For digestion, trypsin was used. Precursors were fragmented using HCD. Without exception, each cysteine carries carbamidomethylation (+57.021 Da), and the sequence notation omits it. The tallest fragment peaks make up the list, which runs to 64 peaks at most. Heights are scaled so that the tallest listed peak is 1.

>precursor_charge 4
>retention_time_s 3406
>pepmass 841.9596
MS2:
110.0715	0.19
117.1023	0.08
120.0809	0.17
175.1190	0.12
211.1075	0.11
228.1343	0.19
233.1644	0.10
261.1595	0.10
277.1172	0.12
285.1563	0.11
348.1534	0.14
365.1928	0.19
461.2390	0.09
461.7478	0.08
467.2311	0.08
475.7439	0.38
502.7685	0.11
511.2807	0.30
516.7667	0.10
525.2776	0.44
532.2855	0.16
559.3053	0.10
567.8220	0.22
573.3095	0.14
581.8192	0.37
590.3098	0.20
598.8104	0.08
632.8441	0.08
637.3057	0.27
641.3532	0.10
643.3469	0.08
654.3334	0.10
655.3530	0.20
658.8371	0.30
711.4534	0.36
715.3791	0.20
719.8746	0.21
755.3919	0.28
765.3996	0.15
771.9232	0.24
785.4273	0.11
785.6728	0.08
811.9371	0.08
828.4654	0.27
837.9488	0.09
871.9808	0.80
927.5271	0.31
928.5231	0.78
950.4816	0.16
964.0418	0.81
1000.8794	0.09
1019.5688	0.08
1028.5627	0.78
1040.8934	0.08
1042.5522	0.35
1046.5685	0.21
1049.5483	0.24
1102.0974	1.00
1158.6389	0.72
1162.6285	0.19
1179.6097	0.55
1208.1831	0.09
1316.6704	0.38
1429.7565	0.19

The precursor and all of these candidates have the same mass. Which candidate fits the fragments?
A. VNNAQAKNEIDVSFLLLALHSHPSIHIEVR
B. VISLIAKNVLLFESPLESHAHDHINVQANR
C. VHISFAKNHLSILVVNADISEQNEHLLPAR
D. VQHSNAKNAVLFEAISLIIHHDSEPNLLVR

Option D. b and y ions matched to peaks: 1 for A, 1 for B, 2 for C and 35 for D.

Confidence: very high
Ions assigned: 110.07 is imm H | 120.08 is imm F | 175.12 is y(1) | 211.11 is b(2)-17 | 228.13 is b(2) | 233.16 is int LF-28 | 261.16 is int LF | 277.12 is int FE | 285.16 is int NAV | 348.15 is int FEA | 365.19 is b(3) | 461.24 is int LFEA | 467.23 is b(9)-17^2 | 475.74 is b(9)^2 | 516.77 is b(10)-17^2 | 525.28 is b(10)^2 | 573.31 is b(11)-17^2 | 581.82 is b(11)^2 | 590.31 is y(10)^2 | 637.31 is b(6) | 655.35 is b(12)^2 | 658.84 is y(11)^2 | 711.45 is y(6) | 715.38 is y(12)^2 | 719.87 is b(13)^2 | 755.39 is b(14)^2 | 765.40 is b(7) | 771.92 is y(13)^2 | 811.94 is b(15)^2 | 828.47 is y(14)^2 | 871.98 is y(15)^2 | 927.53 is y(8) | 928.52 is y(16)^2 | 950.48 is b(9) | 964.04 is y(17)^2 | 1000.88 is y(27)^3 | 1028.56 is y(18)^2 | 1042.55 is y(9) | 1046.57 is y(28)^3 | 1049.55 is b(10) | 1102.10 is y(19)^2 | 1158.64 is y(20)^2 | 1162.63 is b(11) | 1179.61 is y(10) | 1208.18 is y(21)^2 | 1316.67 is y(11) | 1429.76 is y(12)